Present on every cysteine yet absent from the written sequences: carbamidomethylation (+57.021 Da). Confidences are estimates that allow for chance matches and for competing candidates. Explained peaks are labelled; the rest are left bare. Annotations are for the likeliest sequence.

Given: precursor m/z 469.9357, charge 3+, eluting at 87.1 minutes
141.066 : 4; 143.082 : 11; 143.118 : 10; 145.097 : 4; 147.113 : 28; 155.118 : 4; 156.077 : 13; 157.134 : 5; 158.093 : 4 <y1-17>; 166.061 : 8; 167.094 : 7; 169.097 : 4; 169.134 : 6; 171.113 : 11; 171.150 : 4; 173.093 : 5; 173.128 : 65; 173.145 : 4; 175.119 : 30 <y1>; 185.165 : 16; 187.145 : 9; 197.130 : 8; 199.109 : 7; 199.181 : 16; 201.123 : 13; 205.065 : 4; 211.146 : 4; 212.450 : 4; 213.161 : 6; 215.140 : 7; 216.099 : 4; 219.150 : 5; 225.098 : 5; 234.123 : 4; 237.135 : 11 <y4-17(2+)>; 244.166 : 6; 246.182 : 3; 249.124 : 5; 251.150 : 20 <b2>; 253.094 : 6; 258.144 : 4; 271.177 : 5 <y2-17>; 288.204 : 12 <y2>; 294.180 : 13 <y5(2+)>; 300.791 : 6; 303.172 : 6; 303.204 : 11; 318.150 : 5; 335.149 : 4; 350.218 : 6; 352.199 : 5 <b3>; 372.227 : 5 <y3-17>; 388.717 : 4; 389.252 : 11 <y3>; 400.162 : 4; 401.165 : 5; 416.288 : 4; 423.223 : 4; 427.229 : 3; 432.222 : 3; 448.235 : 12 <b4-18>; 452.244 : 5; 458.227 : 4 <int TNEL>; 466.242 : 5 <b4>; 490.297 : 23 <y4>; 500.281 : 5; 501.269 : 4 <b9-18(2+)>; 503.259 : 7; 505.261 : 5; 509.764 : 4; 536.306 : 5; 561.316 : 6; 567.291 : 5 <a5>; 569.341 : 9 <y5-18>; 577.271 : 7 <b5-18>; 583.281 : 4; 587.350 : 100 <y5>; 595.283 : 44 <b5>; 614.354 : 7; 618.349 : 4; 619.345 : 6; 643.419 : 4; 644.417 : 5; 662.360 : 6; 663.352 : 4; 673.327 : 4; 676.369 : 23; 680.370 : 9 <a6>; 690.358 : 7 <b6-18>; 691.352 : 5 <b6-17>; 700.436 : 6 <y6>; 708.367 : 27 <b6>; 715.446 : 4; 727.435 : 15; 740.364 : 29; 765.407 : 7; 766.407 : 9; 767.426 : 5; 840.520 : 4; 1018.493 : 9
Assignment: LHTNELLPTTLR
Estimated confidence: secure
Alternative assignments: none close
Theoretical neutral mass: 1406.7882 Da
Mass error: -2.1 ppm
Explained intensity: 40%
Cleavages seen: 10 of 11
Protein: Integral membrane transport protein UST5r (Ust5r, A0A9K3Y8C4)
Species: Rattus norvegicus
Precursor neutral mass: 1406.785 Da
Order not shown by the fragments: L1-H2
Probably mixed in: SLGM[Oxidation]IFEK, 2+, precursor 470.74. Ions: y1 147.113, b2 201.123, b3 258.144, y3 423.223, y4 536.306, y6 740.364

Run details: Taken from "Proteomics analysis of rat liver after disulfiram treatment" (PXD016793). The biological source of the sample is Rattus norvegicus. The sample: strain: Sprague-Dawley; material: liver; treatment: disulfiram; dose: 100 mg/kg body weight; medium: standard diet; time: 12 weeks. enzyme=trypsin. The instrument in this experiment was Q Exactive; ions were fragmented by HCD.